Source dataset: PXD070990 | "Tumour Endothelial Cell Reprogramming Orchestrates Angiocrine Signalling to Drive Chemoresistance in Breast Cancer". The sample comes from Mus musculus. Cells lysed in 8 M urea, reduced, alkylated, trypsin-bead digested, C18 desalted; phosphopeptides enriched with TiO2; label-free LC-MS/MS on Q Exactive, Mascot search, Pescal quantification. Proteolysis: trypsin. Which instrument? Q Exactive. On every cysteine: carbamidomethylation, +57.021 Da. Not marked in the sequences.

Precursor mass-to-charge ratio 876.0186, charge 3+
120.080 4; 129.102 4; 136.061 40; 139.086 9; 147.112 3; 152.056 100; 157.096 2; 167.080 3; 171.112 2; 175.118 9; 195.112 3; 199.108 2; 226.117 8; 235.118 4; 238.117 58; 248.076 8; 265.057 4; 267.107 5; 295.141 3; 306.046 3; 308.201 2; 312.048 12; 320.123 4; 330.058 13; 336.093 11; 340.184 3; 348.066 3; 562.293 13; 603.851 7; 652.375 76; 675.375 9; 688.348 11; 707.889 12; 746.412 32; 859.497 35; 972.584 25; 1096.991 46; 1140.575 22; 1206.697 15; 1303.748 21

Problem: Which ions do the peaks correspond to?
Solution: 167.08 b2-H3PO4; 175.12 y1; 195.11 int. PP; 226.12 int. PAG; 235.12 int. PH; 238.12 b3-H3PO4; 265.06 b2; 295.14 b4-H3PO4; 336.09 b3; 562.29 y5; 603.85 y11 2+; 652.38 y12 2+; 675.38 y6; 707.89 y13-H2O 2+; 746.41 y7; 859.50 y8; 972.58 y9; 1096.99 y20-H3PO4 2+; 1206.70 y11; 1303.75 y12

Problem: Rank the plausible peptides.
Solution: {"S[Phospho]PAGS[Phospho]EDCDDEPPHLIALSSVNR": "almost certain"}

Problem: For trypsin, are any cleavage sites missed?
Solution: None present.

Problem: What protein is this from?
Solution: Serine/threonine-protein kinase RIO2 (Riok2, Q9CQS5), residues 433 to 455.

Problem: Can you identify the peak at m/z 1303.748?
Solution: What appears at m/z 1303.748 is y12, namely the last 12 residues (PPHLIALSSVNR), charge 1+.

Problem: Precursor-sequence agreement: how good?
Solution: The calculated m/z comes out at 876.0225, for an error of -4.4 ppm.